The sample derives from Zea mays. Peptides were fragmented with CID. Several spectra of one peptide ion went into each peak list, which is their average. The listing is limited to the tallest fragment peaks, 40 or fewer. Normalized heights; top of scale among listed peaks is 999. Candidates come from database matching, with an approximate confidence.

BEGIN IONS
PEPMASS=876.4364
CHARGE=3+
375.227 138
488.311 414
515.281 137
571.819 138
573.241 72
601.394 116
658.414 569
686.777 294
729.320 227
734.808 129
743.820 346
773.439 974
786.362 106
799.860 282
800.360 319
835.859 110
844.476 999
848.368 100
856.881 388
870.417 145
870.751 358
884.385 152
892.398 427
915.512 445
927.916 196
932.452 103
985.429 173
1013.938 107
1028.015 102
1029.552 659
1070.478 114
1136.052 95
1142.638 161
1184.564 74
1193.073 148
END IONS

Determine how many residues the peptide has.
The peptide is 24 residues long.

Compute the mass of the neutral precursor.
2626.287 Da, obtained as 3 × (m/z − 1.00728).

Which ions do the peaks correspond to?
* 375.227 = y3
* 488.311 = y4
* 601.394 = y5
* 658.414 = y6
* 773.439 = y7
* 844.476 = y8
* 915.512 = y9
* 1029.552 = y10
* 515.281 = y10++
* 1142.638 = y11
* 571.819 = y11++
* 1028.015 = y19++
* 1136.052 = y21++
* 1193.073 = y22++
* 573.241 = b5
* 686.777 = b12++
* 799.860 = b14++
* 856.881 = b15++
* 892.398 = b16++
* 927.916 = b17++
* 985.429 = b18++
* 1013.938 = b19++
* 1070.478 = b20++
* 1184.564 = y22-NH3++
* 734.808 = b13-NH3++
* 848.368 = b15-NH3++
* 870.417 = prec-H2O+++
* 870.751 = prec-NH3+++
* 800.360 = b14++ isotope

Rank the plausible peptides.
IENSEGLDHFDDILNAADGIIISR (confidence 0.99)

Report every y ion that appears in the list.
y3, y4, y5, y6, y7, y8, y9, y10, y11, y19, y21 and y22.

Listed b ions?
b5, b12, b14, b15, b16, b17, b18, b19 and b20.

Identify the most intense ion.
m/z 844.476 is y8: the last 8 residues (ADGIIISR), charge 1+.